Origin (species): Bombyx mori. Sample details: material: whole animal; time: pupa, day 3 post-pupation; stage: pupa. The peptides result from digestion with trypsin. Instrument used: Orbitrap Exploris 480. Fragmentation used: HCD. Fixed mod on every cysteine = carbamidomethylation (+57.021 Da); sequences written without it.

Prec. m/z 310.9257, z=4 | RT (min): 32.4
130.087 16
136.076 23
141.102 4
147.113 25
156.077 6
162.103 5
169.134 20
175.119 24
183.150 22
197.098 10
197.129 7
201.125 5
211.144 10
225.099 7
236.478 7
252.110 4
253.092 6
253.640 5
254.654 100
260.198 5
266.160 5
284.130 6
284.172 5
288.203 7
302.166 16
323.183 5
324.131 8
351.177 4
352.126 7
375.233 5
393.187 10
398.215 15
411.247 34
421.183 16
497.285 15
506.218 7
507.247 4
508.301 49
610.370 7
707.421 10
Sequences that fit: {"IPADHPLVGGHK": "near certain, 99%"}
Elemental formula: C56H89N17O15; Calculated monoisotopic mass: 1239.6724 Da; Share of listed intensity explained: 32%; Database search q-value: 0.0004; Observed mass: 1239.674 Da
Labelled peaks:
y1	147.113
a2	183.150
int PADH	421.183
y1-NH3	130.087
y5	497.285
y4	398.215
y7	707.421
b2	211.144
int ADH	324.131
y6	610.370
y7+++	236.478
y3-H2O	323.183
y2	284.172
y2-H2O	266.160
int GGH	252.110
int VGGH	351.177